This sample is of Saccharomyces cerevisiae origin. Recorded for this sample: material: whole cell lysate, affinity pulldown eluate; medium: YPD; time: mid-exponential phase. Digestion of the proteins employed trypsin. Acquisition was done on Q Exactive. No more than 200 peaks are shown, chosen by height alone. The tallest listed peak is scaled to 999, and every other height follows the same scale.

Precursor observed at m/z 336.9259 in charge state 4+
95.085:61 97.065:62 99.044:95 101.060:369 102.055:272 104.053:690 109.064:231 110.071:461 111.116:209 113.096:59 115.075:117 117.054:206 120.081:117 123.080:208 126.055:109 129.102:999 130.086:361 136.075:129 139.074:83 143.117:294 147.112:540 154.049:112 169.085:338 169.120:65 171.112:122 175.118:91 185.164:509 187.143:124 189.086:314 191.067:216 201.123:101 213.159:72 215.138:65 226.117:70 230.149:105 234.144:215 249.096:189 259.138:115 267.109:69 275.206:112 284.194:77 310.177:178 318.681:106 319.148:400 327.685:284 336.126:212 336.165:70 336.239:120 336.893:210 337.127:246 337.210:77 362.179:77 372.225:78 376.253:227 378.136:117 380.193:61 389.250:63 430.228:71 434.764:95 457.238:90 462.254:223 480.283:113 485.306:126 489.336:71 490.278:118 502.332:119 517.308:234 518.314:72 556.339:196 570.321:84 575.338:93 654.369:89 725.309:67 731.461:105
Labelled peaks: immonium E = 102.055, immonium M = 104.053, immonium H = 110.071, y1-H2O = 129.102, y1-NH3 = 130.086, y1 = 147.112, y2 = 275.206, internal EHL-H2O = 362.179, y3 = 376.253, internal EHL = 380.193, y7^2 = 434.764, y4 = 489.336, y8-H2O^2 = 490.278, y6 = 731.461
Proposed peptide: MSEEHLELTKK
Confidence: 99%
Modified residues: none; Chemical formula: C57H97N15O20S; Monoisotopic mass: 1343.6755 Da; Error: -0.7 ppm; Intensity explained: 32%; Cleavages seen: 6 of 10; Protein: IML2-like protein YKR018C (YKR018C, P36114); Organism: Saccharomyces cerevisiae; Stretches of unproven order: M1-E4, L6-E7